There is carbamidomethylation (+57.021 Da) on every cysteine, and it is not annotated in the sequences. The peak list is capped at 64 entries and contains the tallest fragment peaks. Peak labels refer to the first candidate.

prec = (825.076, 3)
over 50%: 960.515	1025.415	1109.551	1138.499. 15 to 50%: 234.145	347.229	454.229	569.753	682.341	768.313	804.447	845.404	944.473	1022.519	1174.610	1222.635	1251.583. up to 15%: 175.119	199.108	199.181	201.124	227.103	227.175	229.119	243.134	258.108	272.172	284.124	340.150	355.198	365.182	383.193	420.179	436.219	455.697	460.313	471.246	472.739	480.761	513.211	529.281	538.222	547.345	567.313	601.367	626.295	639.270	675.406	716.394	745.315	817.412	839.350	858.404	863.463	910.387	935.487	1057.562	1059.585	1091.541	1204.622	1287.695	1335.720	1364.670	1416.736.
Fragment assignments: b9 (1025.415), b10 (1138.499), y10 (1109.551), b11 (1251.583), y11 (1222.635), y9 (1022.519), y2 (234.145), y7 (804.447), y3 (347.229), b6 (768.313), b10++ (569.753), b9++ (513.211), b7 (839.350), y8 (935.487), y5 (547.345), b8++ (455.697), b7++ (420.179), b8 (910.387), b11++ (626.295), internal-EQ (258.108), y6 (675.406), b12 (1364.670), y4 (460.313), internal-IS (201.124), y12 (1335.720), internal-LI-CO (199.181), b4 (538.222), y13-NH3++ (716.394), y10-H2O (1091.541), internal-DL (229.119), y11-H2O (1204.622), b5 (639.270), internal-LI (227.175)
Putative IDs:
- [+26.0157]-HMGWTEAADLIISSMEQSILSK 0.60

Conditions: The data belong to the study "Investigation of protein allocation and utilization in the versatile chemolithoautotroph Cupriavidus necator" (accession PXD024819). Sample from Cupriavidus necator H16. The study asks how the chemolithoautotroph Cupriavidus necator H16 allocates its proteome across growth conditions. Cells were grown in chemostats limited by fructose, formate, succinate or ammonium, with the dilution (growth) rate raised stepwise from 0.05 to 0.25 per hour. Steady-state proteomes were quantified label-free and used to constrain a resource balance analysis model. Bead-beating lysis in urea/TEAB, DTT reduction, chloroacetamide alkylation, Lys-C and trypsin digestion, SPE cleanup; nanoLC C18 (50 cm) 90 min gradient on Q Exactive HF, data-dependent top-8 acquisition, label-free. Sample conditions: strain: H16 (DSM 428); genome: GCA_000009285.2; material: whole cells; setting: chemostat steady state; medium: minimal medium, ammonium limitation (fructose carbon source); dilution rate: 0.25 per hour. Proteins were subjected to digestion with trypsin. Instrument: Q Exactive HF; fragmentation: HCD.